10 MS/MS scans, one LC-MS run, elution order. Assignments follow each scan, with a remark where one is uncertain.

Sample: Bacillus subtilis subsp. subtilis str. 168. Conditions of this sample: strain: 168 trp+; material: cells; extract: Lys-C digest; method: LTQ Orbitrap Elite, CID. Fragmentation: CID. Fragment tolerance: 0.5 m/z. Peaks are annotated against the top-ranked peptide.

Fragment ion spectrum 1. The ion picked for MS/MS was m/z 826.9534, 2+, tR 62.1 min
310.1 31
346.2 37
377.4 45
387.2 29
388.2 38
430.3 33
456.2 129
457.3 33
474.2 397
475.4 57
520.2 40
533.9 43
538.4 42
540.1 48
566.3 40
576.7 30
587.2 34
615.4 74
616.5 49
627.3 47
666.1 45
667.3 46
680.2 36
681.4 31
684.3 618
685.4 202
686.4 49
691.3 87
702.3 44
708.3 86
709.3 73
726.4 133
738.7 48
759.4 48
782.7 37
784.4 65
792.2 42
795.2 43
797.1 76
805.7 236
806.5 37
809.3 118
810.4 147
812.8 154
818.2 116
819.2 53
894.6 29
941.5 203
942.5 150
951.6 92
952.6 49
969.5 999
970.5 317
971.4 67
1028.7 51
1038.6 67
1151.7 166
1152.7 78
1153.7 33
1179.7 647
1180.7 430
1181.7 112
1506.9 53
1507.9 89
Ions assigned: b10 969.5 | b12 1179.7 | y6 or b7-H2O 684.3 | b12 isotope 1180.7 | y4 474.2 | b10 isotope 970.5 | a10 941.5 | a12 1151.7 | y4-H2O 456.2 | parent-H2O++ 818.2 | y9 951.6 | b6 615.4 | y4 isotope 475.4 | b15 1506.9 | b8 759.4 | y3 377.4 | b7 702.3 | y8 894.6
Ranked matches:
#1 [+57.0215]-RSGASVSGPIPLPTEK, 0.60
#2 anything else, 0.40

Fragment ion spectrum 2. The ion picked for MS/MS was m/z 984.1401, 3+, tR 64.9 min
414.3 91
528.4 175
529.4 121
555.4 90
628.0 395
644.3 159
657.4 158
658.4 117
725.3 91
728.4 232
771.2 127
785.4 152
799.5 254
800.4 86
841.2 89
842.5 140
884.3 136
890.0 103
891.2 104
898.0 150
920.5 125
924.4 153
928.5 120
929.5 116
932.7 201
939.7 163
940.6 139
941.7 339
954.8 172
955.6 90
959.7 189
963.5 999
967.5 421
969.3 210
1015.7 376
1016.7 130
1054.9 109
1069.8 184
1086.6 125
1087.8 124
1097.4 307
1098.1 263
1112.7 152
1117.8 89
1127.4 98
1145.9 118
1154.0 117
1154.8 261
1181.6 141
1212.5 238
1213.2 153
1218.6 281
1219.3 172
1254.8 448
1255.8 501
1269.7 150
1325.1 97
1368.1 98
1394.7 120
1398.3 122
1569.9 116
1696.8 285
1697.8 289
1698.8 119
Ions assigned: y13 1254.8 | y13++ 628.0 | y10 1015.7 | y21++ 1097.4 | b15 isotope 1697.8 | b15 1696.8 | y24++ 1218.6 | y8 799.5 | y7 728.4 | b18-H2O++ 959.7 | y5 528.4 | b6 644.3 | y6 657.4 | b14++ 785.4 | y10 isotope 1016.7 | y11 1086.6 | y9 928.5 | y22++ 1154.0 | y4 414.3 | y8 isotope 800.4
Ranked matches:
#1 [+43.0058]-IETEGANPAEQKQEQPAASEAAENPVAK, 0.60
#2 anything else, 0.40

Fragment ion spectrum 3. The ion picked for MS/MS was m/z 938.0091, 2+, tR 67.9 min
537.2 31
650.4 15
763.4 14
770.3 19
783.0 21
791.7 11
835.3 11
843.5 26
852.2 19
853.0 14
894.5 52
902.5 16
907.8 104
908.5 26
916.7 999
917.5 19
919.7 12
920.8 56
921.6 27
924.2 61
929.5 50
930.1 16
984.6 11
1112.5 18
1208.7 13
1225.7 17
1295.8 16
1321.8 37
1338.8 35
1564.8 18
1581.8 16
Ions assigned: b11-NH3 1321.8 | b11 1338.8 | y4 537.2 | b13-NH3 1564.8 | b10 1225.7 | b13 1581.8 | y6 763.4
Ranked matches:
#1 AITQERK[+43.0058]NQLINEFK, 0.30
#2 [+43.0058]-AITQERKNQLINEFK, 0.05
#3 anything else, 0.65
Too few site-determining ions to place the modification firmly.

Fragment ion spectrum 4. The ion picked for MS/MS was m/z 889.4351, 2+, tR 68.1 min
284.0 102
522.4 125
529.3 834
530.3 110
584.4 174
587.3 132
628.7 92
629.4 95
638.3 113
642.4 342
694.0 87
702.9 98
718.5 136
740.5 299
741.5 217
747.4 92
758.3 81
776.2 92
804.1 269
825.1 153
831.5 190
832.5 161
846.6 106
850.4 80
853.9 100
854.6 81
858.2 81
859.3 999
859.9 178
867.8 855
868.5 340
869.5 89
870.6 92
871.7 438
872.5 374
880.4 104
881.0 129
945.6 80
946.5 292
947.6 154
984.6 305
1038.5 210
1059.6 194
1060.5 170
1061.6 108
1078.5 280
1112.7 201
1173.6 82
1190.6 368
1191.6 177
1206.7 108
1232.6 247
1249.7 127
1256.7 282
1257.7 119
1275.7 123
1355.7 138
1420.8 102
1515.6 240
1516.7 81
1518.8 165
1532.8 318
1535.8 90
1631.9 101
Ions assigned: y5 529.3 | y6 642.4 | b13 1532.8 | y9 984.6 | y14++ 804.1 | b10-NH3 1232.6 | y7 741.5 | y10 1112.7 | b10 1249.7 | y11 1275.7 | a5 638.3 | y5 isotope 530.3 | b14 1631.9 | y12++ 702.9 | y8 870.6
Ranked matches:
#1 [+43.0058]-QSDEYKNEVLPADVK, 0.85
#2 anything else, 0.15
Calculated mass: 1776.8530 Da | Intensity explained: 27%

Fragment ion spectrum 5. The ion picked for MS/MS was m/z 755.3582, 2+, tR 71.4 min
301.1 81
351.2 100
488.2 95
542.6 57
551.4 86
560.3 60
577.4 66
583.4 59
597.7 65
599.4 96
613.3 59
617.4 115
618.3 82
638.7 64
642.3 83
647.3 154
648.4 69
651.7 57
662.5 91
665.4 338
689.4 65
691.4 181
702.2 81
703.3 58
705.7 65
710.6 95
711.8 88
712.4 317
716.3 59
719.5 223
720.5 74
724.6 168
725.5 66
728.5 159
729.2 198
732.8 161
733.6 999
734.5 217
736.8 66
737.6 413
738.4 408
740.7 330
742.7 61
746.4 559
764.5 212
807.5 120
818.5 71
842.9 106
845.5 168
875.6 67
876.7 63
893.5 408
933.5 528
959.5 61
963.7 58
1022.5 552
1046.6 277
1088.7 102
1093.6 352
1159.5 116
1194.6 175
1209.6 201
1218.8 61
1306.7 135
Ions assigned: -
Ranked matches: no reliable match

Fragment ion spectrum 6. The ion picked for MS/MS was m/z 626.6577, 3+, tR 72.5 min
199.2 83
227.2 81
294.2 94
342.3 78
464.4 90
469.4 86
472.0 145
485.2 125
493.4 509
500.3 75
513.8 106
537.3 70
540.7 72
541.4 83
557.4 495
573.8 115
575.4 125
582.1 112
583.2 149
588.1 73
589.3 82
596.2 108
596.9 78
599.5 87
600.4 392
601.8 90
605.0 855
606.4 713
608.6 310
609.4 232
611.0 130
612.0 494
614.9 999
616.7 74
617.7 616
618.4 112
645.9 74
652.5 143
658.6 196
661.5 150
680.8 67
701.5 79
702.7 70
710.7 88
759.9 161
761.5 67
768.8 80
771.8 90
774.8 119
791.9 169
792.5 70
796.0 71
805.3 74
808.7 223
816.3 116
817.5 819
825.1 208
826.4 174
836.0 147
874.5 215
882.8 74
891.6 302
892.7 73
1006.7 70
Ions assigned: y15-H2O++ or b7-NH3 817.5 | y5 557.4 | y11++ 608.6 | y6 658.6 | y15++ 826.4 | b12++ 661.5 | b12-H2O++ 652.5 | b11++ 611.0 | b10++ 575.4 | y9-H2O++ 464.4 | b11-H2O++ 601.8 | y11-H2O++ 599.5 | a2 199.2 | b2 227.2 | y14++ 768.8 | b3 342.3 | b5 500.3 | y12-H2O++ 680.8
Ranked matches:
#1 LLDGTYK[+43.0058]VDTATPANQK, 0.65
#2 anything else, 0.35

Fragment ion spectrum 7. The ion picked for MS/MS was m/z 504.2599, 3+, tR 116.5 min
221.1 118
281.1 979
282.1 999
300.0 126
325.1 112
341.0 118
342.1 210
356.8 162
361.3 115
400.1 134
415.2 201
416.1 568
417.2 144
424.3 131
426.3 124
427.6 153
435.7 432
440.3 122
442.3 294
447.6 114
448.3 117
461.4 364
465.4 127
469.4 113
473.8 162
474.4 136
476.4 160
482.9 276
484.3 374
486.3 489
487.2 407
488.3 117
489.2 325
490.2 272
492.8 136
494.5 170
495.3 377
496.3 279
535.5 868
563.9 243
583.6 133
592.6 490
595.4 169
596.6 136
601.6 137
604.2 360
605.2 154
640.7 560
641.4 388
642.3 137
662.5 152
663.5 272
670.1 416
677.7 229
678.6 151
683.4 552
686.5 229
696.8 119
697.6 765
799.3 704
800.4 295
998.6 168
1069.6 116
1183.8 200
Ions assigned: b10++ 535.5 | b14++ 697.6 | b7 799.3 | b13++ 640.7 | b12++ 592.6 | b8++ 435.7 | y6-H2O 495.3 | b7 isotope 800.4 | y5 442.3 | b11++ 563.9 | b6 686.5 | b9 998.6 | b7++ 400.1 | y5-H2O 424.3 | b10 1069.6
Ranked matches:
#1 [+43.0058]-FAHTDAIAQAGGPLV, 0.60
#2 anything else, 0.40

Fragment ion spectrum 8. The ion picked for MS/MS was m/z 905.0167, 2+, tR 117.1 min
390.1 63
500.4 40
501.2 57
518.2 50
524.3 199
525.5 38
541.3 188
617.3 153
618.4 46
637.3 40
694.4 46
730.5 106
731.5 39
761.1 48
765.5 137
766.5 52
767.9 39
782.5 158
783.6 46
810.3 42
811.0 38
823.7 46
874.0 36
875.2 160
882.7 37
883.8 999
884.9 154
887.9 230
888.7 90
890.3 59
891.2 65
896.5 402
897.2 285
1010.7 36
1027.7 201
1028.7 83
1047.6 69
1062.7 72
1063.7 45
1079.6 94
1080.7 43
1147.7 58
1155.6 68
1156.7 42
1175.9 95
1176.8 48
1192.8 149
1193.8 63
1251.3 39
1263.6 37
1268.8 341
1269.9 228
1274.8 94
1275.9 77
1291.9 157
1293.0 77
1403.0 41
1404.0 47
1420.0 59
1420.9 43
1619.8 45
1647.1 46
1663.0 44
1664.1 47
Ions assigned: parent-H2O++ 896.5 | y12 1268.8 | y12 isotope 1269.9 | y9 1027.7 | b4-NH3 524.3 | b4 541.3 | b7 782.5 | b12 1291.9 | y5 617.3 | b11 1192.8 | b7-NH3 765.5 | y6 730.5 | b11-NH3 1175.9 | b12-NH3 1274.8 | b10 1079.6 | y9 isotope 1028.7 | b12-NH3 isotope 1275.9 | b12 isotope 1293.0 | b10-NH3 1062.7 | y11 1155.6 | b11 isotope 1193.8 | b13 1420.0 | y4-NH3 501.2 | b7-NH3 isotope 766.5 | y4 518.2 | b11-NH3 isotope 1176.8 | b15 isotope 1664.1 | y5 isotope 618.4 | b6-NH3 694.4 | b7 isotope 783.6 | b10-NH3 isotope 1063.7 | b15 1663.0 | b13 isotope 1420.9 | y11 isotope 1156.7 | b13-NH3 1403.0 | y4-H2O 500.4 | b5-NH3 637.3 | y6 isotope 731.5 | b4-NH3 isotope 525.5 | y9-NH3 1010.7
Ranked matches:
#1 [+43.0058]-RLLDLGAPSIIVQNEK, 0.80
#2 anything else, 0.20

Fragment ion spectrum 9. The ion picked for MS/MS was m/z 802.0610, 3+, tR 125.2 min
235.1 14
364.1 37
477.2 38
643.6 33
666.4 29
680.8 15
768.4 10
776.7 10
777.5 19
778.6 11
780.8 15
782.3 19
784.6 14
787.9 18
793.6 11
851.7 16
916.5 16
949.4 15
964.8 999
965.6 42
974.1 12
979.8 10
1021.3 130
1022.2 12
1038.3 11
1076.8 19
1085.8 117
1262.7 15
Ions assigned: y16++ 964.8 | y17++ 1021.3 | y18++ 1085.8 | b4 477.2 | b3 364.1 | y16+++ 643.6 | y5 666.4 | b2 235.1
Ranked matches:
#1 AYELPELPYAYDALEPH[+57.0215]IDK, 0.30
#2 AYELPELPYAYDALEPHID[+57.0215]K, 0.10
#3 anything else, 0.60
Too few site-determining ions to place the modification firmly.

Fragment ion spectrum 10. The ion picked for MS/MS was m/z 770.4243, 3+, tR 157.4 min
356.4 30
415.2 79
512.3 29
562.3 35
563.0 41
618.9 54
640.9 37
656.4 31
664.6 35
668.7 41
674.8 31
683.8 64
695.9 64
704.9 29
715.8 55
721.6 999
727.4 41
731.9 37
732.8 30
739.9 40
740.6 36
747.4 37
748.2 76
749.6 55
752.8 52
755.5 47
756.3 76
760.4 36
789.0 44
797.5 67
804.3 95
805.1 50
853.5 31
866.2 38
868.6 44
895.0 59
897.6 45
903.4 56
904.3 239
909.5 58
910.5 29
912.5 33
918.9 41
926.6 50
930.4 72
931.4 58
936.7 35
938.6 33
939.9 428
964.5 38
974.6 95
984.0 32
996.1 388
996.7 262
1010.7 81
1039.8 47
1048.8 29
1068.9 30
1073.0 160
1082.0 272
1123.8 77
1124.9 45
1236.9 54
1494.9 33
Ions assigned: b18++ 939.9 | b19++ 996.1 | b20++ 1082.0 | b17++ 904.3 | b20-H2O++ 1073.0 | b15++ 804.3 | b10 1010.7 | b11 1123.8 | b14++ 748.2 | b12++ 618.9 | b12 1236.9 | y8-H2O 926.6 | b9 897.6 | b11 isotope 1124.9 | b16++ 868.6 | b14 1494.9
Ranked matches:
#1 ITLSPEGAQLLLEEIQAALK[+43.0058]E, 0.40
#2 anything else, 0.60